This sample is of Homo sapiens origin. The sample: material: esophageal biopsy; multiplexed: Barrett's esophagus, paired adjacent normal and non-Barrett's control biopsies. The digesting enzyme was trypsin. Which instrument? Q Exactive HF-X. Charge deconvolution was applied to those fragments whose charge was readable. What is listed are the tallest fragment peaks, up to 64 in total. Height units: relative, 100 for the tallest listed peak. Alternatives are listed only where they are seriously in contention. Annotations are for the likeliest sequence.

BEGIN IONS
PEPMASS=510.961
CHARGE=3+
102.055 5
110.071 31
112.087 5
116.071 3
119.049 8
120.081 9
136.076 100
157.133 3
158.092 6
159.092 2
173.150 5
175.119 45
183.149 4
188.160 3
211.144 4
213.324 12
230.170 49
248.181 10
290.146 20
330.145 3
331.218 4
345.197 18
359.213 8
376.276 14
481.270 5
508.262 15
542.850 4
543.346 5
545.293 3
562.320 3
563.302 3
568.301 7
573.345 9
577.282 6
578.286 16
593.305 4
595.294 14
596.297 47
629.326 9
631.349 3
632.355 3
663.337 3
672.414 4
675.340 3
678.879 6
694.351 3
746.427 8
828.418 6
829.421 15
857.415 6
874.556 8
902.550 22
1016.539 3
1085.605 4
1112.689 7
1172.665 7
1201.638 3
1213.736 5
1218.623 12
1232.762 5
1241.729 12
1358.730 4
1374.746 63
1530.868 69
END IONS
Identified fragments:
102.055: imm(E)
112.087: imm(R-NH3)
158.092: y1-NH3
159.092: imm(W)
175.119: y1
230.170: tag ion
290.146: y2
331.218: a1
359.213: b1
545.293: b2
629.326: y5
678.879: b7++
874.556: a3
902.550: b3
1112.689: b5
1172.665: y7
1213.736: a6
1241.729: b6
1530.868: prec
Leading candidate: [TMT6plex]-EWK[TMT6plex]PLEDR (98%)
Chemical formula: C64[13C]8H113N15[15N]2O19; Theoretical neutral mass: 1529.8608 Da; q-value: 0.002; Protein match: Choline transporter-like protein 1 (SLC44A1, Q8WWI5); Position in protein: 17-24; Species: Homo sapiens; Precursor neutral mass: 1529.861 Da; Residues whose order the peaks leave open: P4-L5